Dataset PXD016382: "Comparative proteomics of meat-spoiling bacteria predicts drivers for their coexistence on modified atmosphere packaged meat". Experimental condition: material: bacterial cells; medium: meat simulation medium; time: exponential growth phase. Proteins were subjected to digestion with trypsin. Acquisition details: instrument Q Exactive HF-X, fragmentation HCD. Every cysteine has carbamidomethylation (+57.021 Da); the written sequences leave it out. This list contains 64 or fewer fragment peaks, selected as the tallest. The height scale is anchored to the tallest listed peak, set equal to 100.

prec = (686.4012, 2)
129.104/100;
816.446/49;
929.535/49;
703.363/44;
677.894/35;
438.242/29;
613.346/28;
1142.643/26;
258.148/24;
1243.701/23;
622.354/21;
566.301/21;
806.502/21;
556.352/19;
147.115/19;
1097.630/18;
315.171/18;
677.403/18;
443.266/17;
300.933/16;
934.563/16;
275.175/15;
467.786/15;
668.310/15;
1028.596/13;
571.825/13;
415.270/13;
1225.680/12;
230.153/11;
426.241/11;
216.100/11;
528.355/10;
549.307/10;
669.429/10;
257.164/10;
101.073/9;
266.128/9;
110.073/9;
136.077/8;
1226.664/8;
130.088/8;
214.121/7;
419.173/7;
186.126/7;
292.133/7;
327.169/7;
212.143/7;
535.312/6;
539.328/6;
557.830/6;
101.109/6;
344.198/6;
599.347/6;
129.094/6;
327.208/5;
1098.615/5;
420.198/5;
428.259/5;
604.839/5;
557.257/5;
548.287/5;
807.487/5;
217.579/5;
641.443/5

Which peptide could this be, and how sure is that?
KTNVILHQYQK, almost certain

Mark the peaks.
147.115 = y1 | 275.175 = y2 | 438.242 = y3 | 566.301 = y4 | 703.363 = y5 | 816.446 = y6 | 929.535 = y7 | 1028.596 = y8 | 1142.643 = y9 | 571.825 = y9^2+ | 1243.701 = y10 | 622.354 = y10^2+ | 230.153 = b2 | 344.198 = b3 | 443.266 = b4 | 556.352 = b5 | 669.429 = b6 | 806.502 = b7 | 934.563 = b8 | 467.786 = b8^2+ | 1097.630 = b9 | 549.307 = b9^2+ | 1225.680 = b10 | 613.346 = b10^2+ | 129.104 = y1-H2O | 130.088 = y1-NH3 | 257.164 = y2-H2O | 258.148 = y2-NH3 | 548.287 = y4-H2O | 1226.664 = y10-NH3 | 212.143 = b2-H2O | 327.169 = b3-NH3 | 426.241 = b4-NH3 | 539.328 = b5-NH3 | 604.839 = b10-NH3^2+ | 101.109 = a1 | 415.270 = a4 | 528.355 = a5 | 641.443 = a6 | 677.403 = precursor-H2O^2+ | 677.894 = precursor-NH3^2+ | 186.126 = internal NV-CO | 214.121 = internal NV | 216.100 = internal TN | 266.128 = internal HQ | 292.133 = internal QY | 315.171 = internal TNV | 327.208 = internal NVI | 428.259 = internal TNVI | 557.257 = internal HQYQ | 101.073 = imm. Q | 110.073 = imm. H | 136.077 = imm. Y

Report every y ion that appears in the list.
y1, y2, y3, y4, y5, y6, y7, y8, y9 and y10.

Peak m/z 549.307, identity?
Peak m/z 549.307 -> b9^2+: the first 9 residues (KTNVILHQY), charge 2+.

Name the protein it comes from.
Large ribosomal subunit protein bL25 (ctc, A0A1D2L6R4, Brochothrix thermosphacta), residues 69 to 79.

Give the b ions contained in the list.
b2, b3, b4, b5, b6, b7, b8, b9 and b10.